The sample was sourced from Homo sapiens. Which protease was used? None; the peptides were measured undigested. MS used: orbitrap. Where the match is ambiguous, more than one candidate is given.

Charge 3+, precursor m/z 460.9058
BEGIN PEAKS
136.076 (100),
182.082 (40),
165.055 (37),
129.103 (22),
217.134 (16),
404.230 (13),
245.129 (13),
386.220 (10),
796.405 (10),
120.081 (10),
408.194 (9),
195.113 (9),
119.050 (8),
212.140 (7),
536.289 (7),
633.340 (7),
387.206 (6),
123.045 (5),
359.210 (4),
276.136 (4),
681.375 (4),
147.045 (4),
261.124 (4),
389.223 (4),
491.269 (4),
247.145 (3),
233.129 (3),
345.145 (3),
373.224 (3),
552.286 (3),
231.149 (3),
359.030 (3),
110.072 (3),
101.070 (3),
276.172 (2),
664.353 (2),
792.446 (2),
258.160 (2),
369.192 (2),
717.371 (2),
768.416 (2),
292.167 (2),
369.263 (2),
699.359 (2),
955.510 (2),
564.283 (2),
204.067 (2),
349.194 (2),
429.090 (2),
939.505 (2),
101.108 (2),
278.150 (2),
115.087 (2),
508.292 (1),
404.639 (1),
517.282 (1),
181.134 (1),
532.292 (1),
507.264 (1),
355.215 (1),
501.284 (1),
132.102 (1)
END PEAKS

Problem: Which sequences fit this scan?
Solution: KFQPYKPFYY (almost certain)

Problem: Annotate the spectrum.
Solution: immonium Q at 101.070; a1 at 101.108; immonium F at 120.081; immonium Y at 136.076; y1 at 182.082; PF-CO internal at 217.134; PY-CO internal at 233.129; PF internal at 245.129; b2-H2O at 258.160; PY internal at 261.124; FQ internal at 276.136; b2 at 276.172; YK internal at 292.167; y2 at 345.145; KPF internal at 373.224; b3-H2O at 386.220; b3-NH3 at 387.206; PYK internal at 389.223; b3 at 404.230; PFY internal at 408.194; b4 at 501.284; QPYK internal at 517.282; YKPF internal at 536.289; PYKPF internal at 633.340; b5 at 664.353; y5 at 717.371; b6 at 792.446; PYKPFY internal at 796.405

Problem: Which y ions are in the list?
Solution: y1, y2 and y5.